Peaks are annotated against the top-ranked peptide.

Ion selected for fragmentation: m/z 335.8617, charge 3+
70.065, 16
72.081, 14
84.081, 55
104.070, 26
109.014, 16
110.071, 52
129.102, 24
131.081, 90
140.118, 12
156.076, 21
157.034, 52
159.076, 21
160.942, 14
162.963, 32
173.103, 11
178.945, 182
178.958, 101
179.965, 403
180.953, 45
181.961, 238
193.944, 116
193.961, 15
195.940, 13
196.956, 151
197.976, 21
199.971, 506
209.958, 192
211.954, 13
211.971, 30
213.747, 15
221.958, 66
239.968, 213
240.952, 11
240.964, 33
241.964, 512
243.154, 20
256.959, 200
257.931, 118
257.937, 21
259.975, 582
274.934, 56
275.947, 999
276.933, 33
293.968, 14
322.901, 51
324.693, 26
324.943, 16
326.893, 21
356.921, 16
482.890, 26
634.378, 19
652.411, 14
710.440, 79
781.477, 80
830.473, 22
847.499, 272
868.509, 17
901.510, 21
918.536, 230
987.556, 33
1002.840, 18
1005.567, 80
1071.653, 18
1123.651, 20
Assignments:
immonium P: 70.065
immonium K-17: 84.081
immonium H: 110.071
a2: 131.081
y1: 156.076
b2: 159.076
y5: 634.378
y7-17: 830.473
y7: 847.499
y8-17: 901.510
y8: 918.536
parent: 1005.567
Rank 1: SAGRPKRPH - 90%
Calculated mass: 1004.5628 Da
Mass error: +0.5 ppm
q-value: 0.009
Taxon: Homo sapiens
Precursor neutral mass: 1004.563 Da
Order not fixed by the main ion series: G3-R4, P5-P8

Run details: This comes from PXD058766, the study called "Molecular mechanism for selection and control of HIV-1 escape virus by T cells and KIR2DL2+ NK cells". The study's record names Homo sapiens and Human immunodeficiency virus 1. Recorded for this sample: strain: CD4.221-C*12:02; material: B lymphoblastoid cells; treatment: HIV-1 NL4-3 infection; genotype: virus wild type; time: 3 days post infection; extract: HLA class I peptides (W6/32 immunoprecipitation); fraction: odd fraction pool. Digestion: none; peptides measured without protease treatment. Data acquired on Q Exactive HF.